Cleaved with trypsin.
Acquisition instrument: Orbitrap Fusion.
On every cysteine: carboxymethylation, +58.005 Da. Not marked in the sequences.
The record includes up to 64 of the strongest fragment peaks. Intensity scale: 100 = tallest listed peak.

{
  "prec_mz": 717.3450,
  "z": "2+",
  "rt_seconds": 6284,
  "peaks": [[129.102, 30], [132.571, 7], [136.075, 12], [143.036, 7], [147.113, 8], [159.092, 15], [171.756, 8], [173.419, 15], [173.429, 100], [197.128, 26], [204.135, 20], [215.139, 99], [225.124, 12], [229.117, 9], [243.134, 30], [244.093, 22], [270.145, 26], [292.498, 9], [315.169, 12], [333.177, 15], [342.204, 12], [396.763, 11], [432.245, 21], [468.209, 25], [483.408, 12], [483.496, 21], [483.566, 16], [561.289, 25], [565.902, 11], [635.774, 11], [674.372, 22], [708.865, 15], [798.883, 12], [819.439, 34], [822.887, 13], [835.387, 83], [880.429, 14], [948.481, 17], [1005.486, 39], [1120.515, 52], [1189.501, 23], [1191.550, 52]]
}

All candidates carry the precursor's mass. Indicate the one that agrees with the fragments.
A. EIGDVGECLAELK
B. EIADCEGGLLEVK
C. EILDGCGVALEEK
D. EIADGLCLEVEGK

D = EIADGLCLEVEGK.

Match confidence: 99%
Assigned peaks:
y1-H2O	129.102
y1	147.113
y2	204.135
a2	215.139
b2-H2O	225.124
int(EV)	229.117
b2	243.134
int(ADG)	244.093
y3-H2O	315.169
y3	333.177
int(LEV)	342.204
y4	432.245
b5-H2O	468.209
y5	561.289
y6	674.372
y7	835.387
y8	948.481
y9	1005.486
y10	1120.515
y11	1191.550